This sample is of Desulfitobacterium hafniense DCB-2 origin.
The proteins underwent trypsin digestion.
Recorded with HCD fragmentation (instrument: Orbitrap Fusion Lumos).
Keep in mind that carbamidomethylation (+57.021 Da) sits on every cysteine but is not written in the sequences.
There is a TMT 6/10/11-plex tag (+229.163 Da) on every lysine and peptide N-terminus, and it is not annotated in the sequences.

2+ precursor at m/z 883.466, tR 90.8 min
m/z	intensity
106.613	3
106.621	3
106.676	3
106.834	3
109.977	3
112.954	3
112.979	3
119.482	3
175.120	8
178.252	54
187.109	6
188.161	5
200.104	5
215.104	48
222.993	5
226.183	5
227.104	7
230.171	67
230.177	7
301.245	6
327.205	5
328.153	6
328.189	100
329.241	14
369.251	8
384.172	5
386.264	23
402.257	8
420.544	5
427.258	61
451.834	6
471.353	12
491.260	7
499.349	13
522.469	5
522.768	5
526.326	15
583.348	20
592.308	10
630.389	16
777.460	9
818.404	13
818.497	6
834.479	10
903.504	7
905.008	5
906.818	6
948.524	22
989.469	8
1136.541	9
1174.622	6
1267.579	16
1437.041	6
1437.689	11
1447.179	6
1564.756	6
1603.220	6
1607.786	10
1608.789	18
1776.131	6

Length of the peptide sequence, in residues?
15 amino acid residues.

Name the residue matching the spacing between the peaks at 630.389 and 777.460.
Peak-to-peak difference 147.071; matches phenylalanine (F), residue mass 147.068.

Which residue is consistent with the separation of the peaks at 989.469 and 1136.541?
Spacing 147.072 -> phenylalanine (F), residue mass 147.068.

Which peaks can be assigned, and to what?
m/z 175.120: y(1)
m/z 230.171: cleaved tag
m/z 301.245: a(1)
m/z 328.153: int. PET
m/z 329.241: b(1)
m/z 386.264: b(2)
m/z 471.353: a(3)
m/z 491.260: y(5)
m/z 499.349: b(3)
m/z 592.308: y(6)
m/z 630.389: b(4)
m/z 777.460: b(5)
m/z 818.404: y(8)
m/z 834.479: b(6)
m/z 948.524: b(7)
m/z 989.469: y(10)
m/z 1136.541: y(11)
m/z 1174.622: b(9)
m/z 1267.579: y(12)
m/z 1437.689: y(14)

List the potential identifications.
VGIMFGNPETTTGGR
Certainty: very strong
Not ruled out: n/a

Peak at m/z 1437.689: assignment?
At m/z 1437.689: y(14), corresponding to the last 14 residues (GIMFGNPETTTGGR), charge 1+.

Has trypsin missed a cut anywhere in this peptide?
Zero missed sites.

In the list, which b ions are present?
b1, b2, b3, b4, b5, b6, b7 and b9.